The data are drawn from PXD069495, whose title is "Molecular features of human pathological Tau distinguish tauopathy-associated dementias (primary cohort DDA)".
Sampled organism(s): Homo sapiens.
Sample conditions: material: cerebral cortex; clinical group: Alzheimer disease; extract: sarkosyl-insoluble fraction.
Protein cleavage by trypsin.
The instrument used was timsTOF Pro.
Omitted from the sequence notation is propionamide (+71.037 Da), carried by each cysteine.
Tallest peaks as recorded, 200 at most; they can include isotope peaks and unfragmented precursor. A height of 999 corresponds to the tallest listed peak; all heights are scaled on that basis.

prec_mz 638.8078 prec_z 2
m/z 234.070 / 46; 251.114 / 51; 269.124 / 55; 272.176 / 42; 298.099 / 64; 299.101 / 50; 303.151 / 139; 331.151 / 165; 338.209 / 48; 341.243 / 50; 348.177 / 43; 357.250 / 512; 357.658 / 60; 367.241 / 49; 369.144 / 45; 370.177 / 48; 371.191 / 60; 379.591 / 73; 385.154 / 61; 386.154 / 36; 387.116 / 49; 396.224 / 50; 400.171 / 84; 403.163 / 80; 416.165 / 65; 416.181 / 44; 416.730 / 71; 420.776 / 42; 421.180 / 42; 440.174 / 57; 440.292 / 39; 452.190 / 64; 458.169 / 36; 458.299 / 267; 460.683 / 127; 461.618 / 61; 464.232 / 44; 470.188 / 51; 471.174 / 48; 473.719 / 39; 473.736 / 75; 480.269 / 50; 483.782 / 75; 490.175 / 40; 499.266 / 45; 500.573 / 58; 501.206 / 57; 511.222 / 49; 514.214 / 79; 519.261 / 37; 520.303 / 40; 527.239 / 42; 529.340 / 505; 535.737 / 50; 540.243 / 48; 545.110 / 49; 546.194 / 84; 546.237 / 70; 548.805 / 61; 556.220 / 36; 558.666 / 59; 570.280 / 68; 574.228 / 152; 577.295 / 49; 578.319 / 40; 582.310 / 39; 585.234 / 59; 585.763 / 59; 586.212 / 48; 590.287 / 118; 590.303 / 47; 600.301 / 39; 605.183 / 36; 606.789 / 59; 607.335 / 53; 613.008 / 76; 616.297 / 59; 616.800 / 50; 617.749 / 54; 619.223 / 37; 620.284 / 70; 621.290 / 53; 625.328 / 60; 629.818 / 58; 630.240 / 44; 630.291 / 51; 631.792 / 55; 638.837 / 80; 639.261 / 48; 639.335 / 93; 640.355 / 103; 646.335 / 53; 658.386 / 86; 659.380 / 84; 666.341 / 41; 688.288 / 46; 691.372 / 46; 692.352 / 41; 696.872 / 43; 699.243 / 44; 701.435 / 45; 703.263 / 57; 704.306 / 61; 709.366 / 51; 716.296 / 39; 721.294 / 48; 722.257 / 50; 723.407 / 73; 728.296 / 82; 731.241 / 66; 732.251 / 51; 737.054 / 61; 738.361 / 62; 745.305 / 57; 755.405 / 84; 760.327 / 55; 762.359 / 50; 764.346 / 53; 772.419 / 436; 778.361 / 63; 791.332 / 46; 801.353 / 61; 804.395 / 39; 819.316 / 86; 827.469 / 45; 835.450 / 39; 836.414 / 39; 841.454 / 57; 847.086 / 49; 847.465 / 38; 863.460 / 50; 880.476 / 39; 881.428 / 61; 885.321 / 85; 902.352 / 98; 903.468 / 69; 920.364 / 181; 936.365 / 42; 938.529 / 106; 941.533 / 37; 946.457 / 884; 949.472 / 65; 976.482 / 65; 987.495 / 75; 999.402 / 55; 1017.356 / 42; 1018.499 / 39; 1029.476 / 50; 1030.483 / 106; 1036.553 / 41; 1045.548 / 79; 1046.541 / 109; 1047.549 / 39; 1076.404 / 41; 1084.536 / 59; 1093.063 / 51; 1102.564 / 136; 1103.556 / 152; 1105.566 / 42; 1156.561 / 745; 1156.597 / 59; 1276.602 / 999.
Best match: CGVCNEATPIK, almost certain
Modified residues: only the fixed ones; Chemical formula: C52H89N15O18S2; Calculated mass: 1275.5951 Da; Error: +4.6 ppm; Share of listed intensity explained: 37%; Backbone bonds with an ion: 8 of 10; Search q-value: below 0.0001; Source protein: Type 1 phosphatidylinositol 4,5-bisphosphate 4-phosphatase (PIP4P1, Q86T03); Position in protein: 104-114; Organism: Homo sapiens
Labelled peaks:
precursor 1276.602
y8 946.457
y3 357.250
y5 529.340
y7 772.419
y4 458.299
b8 920.364
b3 331.151
a3 303.151
y10 1102.564
b8-H2O 902.352
y6 658.386
b7 819.316
y7-NH3 755.405
y9 1045.548
y8(2+) 473.736
b6-NH3 731.241
y10-H2O 1084.536
b9-H2O 999.402
precursor-NH3(2+) 630.291
b6-NH3 13C 732.251
internal NEAT 416.181
y4-H2O 440.292
b5 619.223